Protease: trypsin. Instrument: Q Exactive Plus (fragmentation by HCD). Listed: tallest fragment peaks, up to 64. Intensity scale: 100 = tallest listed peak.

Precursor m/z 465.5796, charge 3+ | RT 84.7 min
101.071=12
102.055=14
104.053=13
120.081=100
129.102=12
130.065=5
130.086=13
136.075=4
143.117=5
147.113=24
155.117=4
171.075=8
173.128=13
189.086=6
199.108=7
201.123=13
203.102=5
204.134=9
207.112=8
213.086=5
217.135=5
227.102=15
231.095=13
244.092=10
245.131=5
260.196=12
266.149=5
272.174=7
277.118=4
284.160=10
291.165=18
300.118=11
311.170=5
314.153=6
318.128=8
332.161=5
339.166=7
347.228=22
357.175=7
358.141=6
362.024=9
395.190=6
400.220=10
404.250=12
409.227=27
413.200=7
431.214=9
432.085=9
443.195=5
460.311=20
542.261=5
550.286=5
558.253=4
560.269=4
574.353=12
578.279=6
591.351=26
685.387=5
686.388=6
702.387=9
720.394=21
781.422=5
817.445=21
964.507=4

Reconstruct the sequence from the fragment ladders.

The precursor at m/z 465.5796 with charge 3+ has a neutral mass of 1393.717 Da.

y ladder from the C-terminus, baseline water + proton = 19.018:
y1 147.113: +128.095 = K
y2 260.196: +113.083 = L/I
y3 347.228: +87.032 = S
y4 460.311: +113.083 = L/I
y5 591.351: +131.040 = M
y6 720.394: +129.043 = E
y7 817.445: +97.051 = P
y8 964.507: +147.062 = F
Delta (MH+ - last y): 430.22 = a gap, not read here

b ladder (N-terminus first), start = proton (1.007):
b2 201.123: +200.116 = a gap, perhaps L/I + S, or T + V
b4 431.214: +230.091 = a gap, perhaps E + T, or M + V
b5 578.279: +147.065 = F

Together the steps give [200.116 Da][230.091 Da]FPEMLSLK, with each open stretch written as its mass. I and L are not distinguished.

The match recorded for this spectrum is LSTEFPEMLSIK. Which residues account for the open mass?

- LS: calculated 200.116, observed 200.116
- TE: calculated 230.090, observed 230.091
Total: 1393.716 Da calculated, 1393.717 Da from the precursor.

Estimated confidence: almost certain
Peaks accounted for:
| m/z | ion |
|---|---|
| 102.055 | imm(E) |
| 104.053 | imm(M) |
| 120.081 | imm(F) |
| 129.102 | y1-H2O+ |
| 130.086 | y1-NH3+ |
| 147.113 | y1+ |
| 171.075 | internal ST-H2O |
| 173.128 | a2+ |
| 189.086 | internal ST |
| 199.108 | internal PE-CO |
| 201.123 | b2+ |
| 203.102 | internal TE-CO |
| 213.086 | internal TE-H2O |
| 217.135 | internal ML-CO |
| 227.102 | internal PE |
| 231.095 | internal TE |
| 245.131 | internal ML |
| 260.196 | y2+ |
| 277.118 | internal EF |
| 284.160 | b3-H2O+ |
| 300.118 | internal STE-H2O |
| 314.153 | internal MLS-H2O |
| 318.128 | internal STE |
| 332.161 | internal MLS |
| 347.228 | y3+ |
| 358.141 | internal PEM |
| 400.220 | y7-H2O++ |
| 409.227 | y7++ |
| 413.200 | b4-H2O+ |
| 431.214 | b4+ |
| 460.311 | y4+ |
| 550.286 | a5+ |
| 558.253 | internal PEMLS |
| 560.269 | b5-H2O+ |
| 578.279 | b5+ |
| 591.351 | y5+ |
| 702.387 | y6-H2O+ |
| 720.394 | y6+ |
| 817.445 | y7+ |
| 964.507 | y8+ |
Probable second peptide in the scan: ENIVSFQGILSGK (3+, m/z 464.59): y2+ 204.134, b2+ 244.092, y3+ 291.165, b3+ 357.175, y4+ 404.250, y6+ 574.353